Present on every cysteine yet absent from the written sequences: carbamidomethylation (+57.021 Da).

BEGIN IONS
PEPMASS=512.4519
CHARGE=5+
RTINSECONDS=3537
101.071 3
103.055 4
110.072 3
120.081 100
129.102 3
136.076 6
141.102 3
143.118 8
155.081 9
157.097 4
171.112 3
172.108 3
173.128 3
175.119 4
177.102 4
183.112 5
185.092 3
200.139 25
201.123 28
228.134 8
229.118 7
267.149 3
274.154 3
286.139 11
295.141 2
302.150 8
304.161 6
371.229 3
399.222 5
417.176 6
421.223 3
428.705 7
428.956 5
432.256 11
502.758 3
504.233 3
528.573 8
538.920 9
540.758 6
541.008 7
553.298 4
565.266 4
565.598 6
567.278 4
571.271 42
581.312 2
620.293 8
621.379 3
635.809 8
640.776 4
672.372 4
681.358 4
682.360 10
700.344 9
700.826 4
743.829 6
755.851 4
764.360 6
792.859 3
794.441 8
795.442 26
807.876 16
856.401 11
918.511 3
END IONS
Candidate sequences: {"DLGLPGFFPSQEHEATREDERK": "99%"}
Formula: C111H168N32O38
Monoisotopic mass: 2557.2197 Da
Mass error: +1.3 ppm
Bonds covered: 12 of 21
Protein match: Protein SPMIP9 (SPMIP9, Q96LM6)
Organism: Homo sapiens
Peak assignments: imm(Q) 101.071, imm(H) 110.072, imm(F) 120.081, y1-H2O 129.102, internal LG-CO 143.118, internal PG 155.081, internal PS-CO 157.097, internal LG 171.112, internal PS 185.092, a2 201.123, b2 229.118, internal FF-CO 267.149, b3 286.139, internal FF 295.141, internal PGF 302.150, a4 371.229, b4 399.222, y3 432.256, y8²⁺ 502.758, y13³⁺ 538.920, b6 553.298, y9²⁺ 567.278, y14³⁺ 571.271, y15³⁺ 620.293, y10²⁺ 635.809, b7-H2O 682.360, y12-NH3²⁺ 755.851, y12²⁺ 764.360, y13²⁺ 807.876, y14²⁺ 856.401

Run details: Source organism: Homo sapiens. Recorded for this sample: material: ejaculated spermatozoa. Proteins were proteolysed with trypsin. Fragmentation mode: HCD.